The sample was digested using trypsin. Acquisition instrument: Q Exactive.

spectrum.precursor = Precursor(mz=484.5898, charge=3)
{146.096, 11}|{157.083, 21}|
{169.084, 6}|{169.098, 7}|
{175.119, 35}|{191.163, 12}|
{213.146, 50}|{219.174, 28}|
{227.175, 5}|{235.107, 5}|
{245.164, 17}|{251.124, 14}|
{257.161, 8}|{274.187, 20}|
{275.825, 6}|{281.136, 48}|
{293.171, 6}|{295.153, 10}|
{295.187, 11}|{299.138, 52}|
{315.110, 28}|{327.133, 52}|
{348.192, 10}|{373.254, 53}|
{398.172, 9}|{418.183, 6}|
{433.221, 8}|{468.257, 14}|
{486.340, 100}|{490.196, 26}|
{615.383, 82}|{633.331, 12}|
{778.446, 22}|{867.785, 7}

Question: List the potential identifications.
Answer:
* YYYALYELVVR [very strong]

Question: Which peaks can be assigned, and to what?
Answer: y4 486.340, y5 615.383, y3 373.254, b2 327.133, a2 299.138, y1 175.119, b3 490.196, y6 778.446, y2 274.187, int YAL 348.192, int YYA 398.172, y2-NH3 257.161, int YA 235.107

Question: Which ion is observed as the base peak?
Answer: The ion y4 gives the peak at m/z 486.340; it corresponds to the last 4 residues (LVVR), charge 1+.

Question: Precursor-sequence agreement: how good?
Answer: The calculated m/z comes out at 484.5905, for an error of -1.4 ppm.